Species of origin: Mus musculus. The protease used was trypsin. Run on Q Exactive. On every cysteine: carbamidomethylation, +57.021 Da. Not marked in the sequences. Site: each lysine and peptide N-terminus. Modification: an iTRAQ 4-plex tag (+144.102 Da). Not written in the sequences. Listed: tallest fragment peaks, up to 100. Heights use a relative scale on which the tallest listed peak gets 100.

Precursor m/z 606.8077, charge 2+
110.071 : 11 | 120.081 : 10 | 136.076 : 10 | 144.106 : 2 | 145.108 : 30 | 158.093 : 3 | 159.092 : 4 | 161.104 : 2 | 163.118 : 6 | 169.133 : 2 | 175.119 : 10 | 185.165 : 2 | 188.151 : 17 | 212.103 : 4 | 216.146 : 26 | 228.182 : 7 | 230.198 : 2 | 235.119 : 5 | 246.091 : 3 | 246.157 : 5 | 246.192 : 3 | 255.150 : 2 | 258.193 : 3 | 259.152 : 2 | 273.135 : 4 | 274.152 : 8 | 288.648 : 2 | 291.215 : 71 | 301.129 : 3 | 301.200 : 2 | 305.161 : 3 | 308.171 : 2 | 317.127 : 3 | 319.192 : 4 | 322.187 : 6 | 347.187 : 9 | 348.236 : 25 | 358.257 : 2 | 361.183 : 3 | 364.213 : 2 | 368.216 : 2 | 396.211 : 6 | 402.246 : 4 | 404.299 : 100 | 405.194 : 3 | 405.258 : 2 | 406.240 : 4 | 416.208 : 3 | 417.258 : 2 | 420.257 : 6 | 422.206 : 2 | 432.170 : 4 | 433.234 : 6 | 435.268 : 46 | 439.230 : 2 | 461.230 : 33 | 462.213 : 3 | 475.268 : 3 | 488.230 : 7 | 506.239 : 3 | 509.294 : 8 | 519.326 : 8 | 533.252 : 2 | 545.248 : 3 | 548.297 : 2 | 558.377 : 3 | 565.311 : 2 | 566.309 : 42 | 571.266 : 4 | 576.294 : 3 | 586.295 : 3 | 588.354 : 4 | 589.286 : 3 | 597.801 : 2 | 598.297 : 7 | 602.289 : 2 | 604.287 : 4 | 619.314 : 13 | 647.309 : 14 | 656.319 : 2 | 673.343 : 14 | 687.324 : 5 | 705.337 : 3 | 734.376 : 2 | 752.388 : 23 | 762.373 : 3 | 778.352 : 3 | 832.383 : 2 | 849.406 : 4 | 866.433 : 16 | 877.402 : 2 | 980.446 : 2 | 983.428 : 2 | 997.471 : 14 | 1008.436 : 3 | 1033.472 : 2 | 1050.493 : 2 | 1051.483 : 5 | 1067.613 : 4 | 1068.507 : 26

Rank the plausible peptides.
AMNWMSGK 0.99

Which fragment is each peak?
  145.108 intact tag
  159.092 W immonium
  188.151 a1
  216.146 b1
  246.091 internal-MN
  273.135 internal-NW-CO
  291.215 y1
  301.129 internal-NW
  319.192 a2
  347.187 b2
  348.236 y2
  417.258 y3-H2O
  432.170 internal-MNW
  433.234 a3
  435.268 y3
  461.230 b3
  548.297 y4-H2O
  566.309 y4
  597.801 prec-H2O(2+)
  598.297 prec-NH3(2+)
  619.314 a4
  647.309 b4
  734.376 y5-H2O
  752.388 y5
  778.352 b5
  849.406 y6-NH3
  866.433 y6
  980.446 y7-NH3
  997.471 y7